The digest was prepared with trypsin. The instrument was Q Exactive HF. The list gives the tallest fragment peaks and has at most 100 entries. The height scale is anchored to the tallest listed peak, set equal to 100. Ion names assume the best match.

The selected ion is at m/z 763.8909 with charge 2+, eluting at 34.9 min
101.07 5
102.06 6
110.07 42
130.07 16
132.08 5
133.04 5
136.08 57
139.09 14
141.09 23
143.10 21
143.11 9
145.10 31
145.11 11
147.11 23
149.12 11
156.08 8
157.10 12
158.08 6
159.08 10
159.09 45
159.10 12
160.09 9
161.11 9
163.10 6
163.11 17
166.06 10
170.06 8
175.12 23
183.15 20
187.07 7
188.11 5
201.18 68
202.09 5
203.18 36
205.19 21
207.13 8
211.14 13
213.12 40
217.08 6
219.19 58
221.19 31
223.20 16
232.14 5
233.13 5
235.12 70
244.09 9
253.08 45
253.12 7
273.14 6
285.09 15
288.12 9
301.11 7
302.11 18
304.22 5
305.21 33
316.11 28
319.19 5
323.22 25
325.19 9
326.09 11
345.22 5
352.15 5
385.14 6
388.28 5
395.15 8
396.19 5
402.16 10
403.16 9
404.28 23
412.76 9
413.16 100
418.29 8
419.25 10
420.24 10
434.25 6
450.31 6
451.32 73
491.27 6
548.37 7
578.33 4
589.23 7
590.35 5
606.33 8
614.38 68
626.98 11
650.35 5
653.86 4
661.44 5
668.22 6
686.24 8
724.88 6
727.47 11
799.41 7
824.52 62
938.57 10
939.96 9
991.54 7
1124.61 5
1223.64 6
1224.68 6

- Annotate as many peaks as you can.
  E immonium = 102.06 | Y immonium = 136.08 | W immonium = 159.09 | int TGE = 288.12 | int GEN = 301.11 | b2 = 302.11 | int NPI = 325.19 | int TGEN = 402.16 | b3 = 403.16 | y1 = 451.32 | b5 = 589.23 | y2 = 614.38 | b6-NH3 = 686.24 | y3 = 727.47 | y4 = 824.52 | y5 = 938.57 | y7 = 1124.61

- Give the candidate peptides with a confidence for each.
  WDTGENPIYK(itraq8)
Confidence: firm, 99%

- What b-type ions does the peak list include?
  b2, b3 and b5.